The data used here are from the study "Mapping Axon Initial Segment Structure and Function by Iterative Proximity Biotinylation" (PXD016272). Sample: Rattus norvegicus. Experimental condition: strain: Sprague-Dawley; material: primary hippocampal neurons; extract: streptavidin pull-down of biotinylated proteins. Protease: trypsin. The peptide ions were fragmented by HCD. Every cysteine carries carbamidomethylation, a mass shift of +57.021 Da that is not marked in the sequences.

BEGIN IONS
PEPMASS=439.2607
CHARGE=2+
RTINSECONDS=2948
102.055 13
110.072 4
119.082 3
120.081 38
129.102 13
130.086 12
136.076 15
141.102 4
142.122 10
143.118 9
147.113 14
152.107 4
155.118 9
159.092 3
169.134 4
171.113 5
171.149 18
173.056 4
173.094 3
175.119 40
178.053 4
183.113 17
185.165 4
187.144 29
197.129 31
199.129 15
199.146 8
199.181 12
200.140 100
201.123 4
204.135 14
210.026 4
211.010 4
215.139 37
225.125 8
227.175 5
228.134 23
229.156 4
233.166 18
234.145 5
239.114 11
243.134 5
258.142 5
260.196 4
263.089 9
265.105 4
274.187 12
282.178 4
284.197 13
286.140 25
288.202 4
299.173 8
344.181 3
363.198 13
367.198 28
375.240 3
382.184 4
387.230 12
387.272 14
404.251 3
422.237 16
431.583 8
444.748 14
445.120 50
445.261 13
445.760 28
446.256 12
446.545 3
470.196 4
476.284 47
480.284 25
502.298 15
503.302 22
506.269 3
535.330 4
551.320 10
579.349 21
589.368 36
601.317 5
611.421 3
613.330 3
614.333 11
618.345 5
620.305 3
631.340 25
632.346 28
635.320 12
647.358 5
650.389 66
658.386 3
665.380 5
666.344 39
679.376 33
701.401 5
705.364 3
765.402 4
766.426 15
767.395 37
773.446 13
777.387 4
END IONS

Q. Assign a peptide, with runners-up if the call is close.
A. NLAVLYGK
ID confidence: very high, 99%

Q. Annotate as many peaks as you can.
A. 129.102 -> y1-H2O, 130.086 -> y1-NH3, 136.076 -> imm. Y, 147.113 -> y1, 200.140 -> a2, 204.135 -> y2, 228.134 -> b2, 284.197 -> int. LAV, 299.173 -> b3, 367.198 -> y3, 480.284 -> y4, 579.349 -> y5, 650.389 -> y6

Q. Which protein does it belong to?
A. Kinesin light chain 1 (Klc1, P37285), residues 302 to 309 (other genes whose proteins hold it: 4).

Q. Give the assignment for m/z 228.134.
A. m/z 228.134 is assigned as b2, that is, the first 2 residues (NL), charge 1+.